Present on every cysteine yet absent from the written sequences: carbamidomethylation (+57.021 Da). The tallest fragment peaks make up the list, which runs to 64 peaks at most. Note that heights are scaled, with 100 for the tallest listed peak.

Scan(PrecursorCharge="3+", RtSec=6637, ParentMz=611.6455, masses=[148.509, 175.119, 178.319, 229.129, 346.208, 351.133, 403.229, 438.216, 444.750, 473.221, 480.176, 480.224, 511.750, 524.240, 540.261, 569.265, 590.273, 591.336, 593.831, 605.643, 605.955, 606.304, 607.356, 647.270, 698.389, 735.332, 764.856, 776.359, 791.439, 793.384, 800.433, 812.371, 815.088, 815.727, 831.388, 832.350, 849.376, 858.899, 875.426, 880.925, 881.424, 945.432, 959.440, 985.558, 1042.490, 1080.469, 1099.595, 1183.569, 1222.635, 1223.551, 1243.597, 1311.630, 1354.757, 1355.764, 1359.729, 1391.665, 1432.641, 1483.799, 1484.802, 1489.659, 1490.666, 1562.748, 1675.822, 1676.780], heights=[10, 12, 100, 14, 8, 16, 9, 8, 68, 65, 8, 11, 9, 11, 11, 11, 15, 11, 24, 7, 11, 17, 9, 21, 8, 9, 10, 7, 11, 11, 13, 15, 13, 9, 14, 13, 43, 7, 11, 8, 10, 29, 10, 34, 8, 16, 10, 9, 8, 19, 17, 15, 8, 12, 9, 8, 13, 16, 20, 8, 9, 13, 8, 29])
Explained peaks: 175.119 y1 +R, 607.356 y5, 791.439 y7 +PS, 444.750 y8^2 +P, 593.831 y11^2 +ANL, 591.336 z5, 985.558 z9, 1099.595 z10 +N, 1354.757 z13 +AIA, 1483.799 z14 +E, 647.270 b6, 832.350 b8 +AN, 945.432 b9 +L, 1042.490 b10 +P, 351.133 c3 +GM[Oxidation]E, 480.176 c4 +E, 735.332 c7 +AIA, 849.376 c8 +N, 1243.597 c12, 1562.748 c15 +FAT, 1675.822 c16 +L, 1355.764 z13+1, 1484.802 z14+1, 605.643 precursor-18^3
Leading candidate: GM[Oxidation]EEAIANLPPSFATLR
Conf.: almost certain
Elemental formula: C80H129N21O26S
Precursor mass error: +0.5 ppm
Matched intensity: 42%
Neutral mass: 1831.915 Da
Residues whose order the peaks leave open: G1-E3, A5-I6, P11-S12, F13-T15
Apparently also in the isolation window: TAGVGDFQVFGSQYAMR/3 at m/z 611.96, with 540.261 y4, 776.359 b8, 812.371 y7, 875.426 b9, 959.440 y8

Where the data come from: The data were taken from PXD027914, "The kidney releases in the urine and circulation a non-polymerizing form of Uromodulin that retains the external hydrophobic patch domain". The study asks whether a non-polymerizing form of uromodulin that keeps the external hydrophobic patch (THP+EHP) exists in urine and serum. Uromodulin was immunoprecipitated from human urine (after removing polymerizing THP) or from serum and digested with trypsin or chymotrypsin to map its C terminus by LC-MS/MS with different fragmentation modes. Recorded for this sample: organism: Homo sapiens; method: Orbitrap Fusion Lumos, trypsin digest, EThcD. Protease: trypsin. Dissociation method: EThcD.